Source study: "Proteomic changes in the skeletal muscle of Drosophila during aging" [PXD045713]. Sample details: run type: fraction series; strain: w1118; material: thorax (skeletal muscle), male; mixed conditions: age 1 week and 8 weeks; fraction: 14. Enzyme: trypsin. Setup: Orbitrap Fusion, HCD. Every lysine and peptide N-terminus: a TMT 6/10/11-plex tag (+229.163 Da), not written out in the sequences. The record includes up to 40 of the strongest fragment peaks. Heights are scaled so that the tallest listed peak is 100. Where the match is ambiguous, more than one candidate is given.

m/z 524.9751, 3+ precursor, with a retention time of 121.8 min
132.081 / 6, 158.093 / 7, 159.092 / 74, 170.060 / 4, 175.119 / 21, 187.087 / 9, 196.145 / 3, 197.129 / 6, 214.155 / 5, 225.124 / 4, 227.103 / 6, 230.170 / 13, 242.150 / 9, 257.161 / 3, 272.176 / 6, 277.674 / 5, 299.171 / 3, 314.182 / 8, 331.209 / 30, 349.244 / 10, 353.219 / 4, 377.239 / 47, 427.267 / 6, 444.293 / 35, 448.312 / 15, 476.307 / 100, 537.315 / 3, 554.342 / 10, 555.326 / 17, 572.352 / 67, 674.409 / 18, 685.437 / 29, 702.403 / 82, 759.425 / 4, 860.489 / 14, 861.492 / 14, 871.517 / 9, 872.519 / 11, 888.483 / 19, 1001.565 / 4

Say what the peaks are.
  158.093 y1-NH3
  159.092 Imm-W
  175.119 y1
  197.129 VP internal
  214.155 IQ-CO internal
  227.103 PE internal
  230.170 cleaved tag
  242.150 IQ internal
  257.161 y2-NH3
  299.171 QLG internal
  314.182 y3-NH3
  331.209 y3
  349.244 a1
  377.239 b1
  427.267 y4-NH3
  444.293 y4
  448.312 a2
  476.307 b2
  555.326 y5-NH3
  572.352 y5
  674.409 a4
  685.437 y6
  702.403 b4
  860.489 a5
  861.492 a5 iso1
  871.517 y7
  872.519 y7 iso1
  888.483 b5
  1001.565 b6

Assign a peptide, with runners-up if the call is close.
FVPEWIQLGVR (0.99)

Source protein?
Betaine-homocysteine S-methyltransferase (Bhmt, Q9VJ31), residues 294 to 304; number of other genes with the same peptide: 1.